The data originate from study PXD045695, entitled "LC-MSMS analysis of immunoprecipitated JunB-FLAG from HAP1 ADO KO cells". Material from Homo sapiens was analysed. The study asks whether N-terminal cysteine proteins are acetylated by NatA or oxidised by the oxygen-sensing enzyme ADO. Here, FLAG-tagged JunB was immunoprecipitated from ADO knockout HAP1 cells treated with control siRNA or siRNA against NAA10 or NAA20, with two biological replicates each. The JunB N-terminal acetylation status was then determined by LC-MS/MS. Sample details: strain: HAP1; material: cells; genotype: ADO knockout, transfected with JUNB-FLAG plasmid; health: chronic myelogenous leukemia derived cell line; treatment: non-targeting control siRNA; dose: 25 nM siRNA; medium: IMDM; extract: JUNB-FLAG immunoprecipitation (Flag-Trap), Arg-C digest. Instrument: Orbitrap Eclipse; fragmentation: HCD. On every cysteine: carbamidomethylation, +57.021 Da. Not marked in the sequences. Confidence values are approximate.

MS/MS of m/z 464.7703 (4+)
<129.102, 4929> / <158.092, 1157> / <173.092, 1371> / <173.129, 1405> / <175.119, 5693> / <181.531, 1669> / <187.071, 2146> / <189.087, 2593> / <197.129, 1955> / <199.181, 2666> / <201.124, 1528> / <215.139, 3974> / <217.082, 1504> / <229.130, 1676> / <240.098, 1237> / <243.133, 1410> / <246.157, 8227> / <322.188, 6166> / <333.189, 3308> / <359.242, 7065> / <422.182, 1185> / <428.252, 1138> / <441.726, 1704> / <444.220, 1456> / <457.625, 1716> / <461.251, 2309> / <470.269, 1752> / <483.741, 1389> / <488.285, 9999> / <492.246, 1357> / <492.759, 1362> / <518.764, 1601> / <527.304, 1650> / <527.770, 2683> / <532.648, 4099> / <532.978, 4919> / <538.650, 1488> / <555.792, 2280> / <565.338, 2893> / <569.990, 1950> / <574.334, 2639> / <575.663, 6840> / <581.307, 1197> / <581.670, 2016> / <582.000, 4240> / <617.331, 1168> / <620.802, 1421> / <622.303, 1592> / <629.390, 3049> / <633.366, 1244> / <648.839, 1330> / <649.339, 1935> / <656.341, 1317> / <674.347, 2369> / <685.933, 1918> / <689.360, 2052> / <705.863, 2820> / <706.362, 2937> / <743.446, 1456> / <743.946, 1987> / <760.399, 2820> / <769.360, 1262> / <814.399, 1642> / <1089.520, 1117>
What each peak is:
175.119: y1
333.189: y3
461.251: y4
574.334: y5
689.360: y6
760.399: y7
565.338: y10++
629.390: y11++
685.933: y12++
457.625: y12+++
743.446: y13++
538.650: y14+++
581.670: y15+++
243.133: b2
428.252: b7++
158.092: y1-NH3
444.220: y4-NH3
633.366: b11-NH3++
215.139: a2
743.946: y13++ isotope
Leading candidate: LEQDIKKLKADLQASR, probability 0.99
Modifications: none; Monoisotopic mass: 1855.0527 Da; Precursor mass error: -0.3 ppm; Cleavages seen: 13 of 15; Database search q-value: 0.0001; Species: Homo sapiens; Residues the ladder does not order: L8-K9, A14-S15
Another precursor seems to contribute: STKHWELTAEGEEIAR, 4+, precursor 464.98. Ions: b2 189.087, y2 246.157, y3 359.242, y4 488.285, y5 617.331, y6 674.347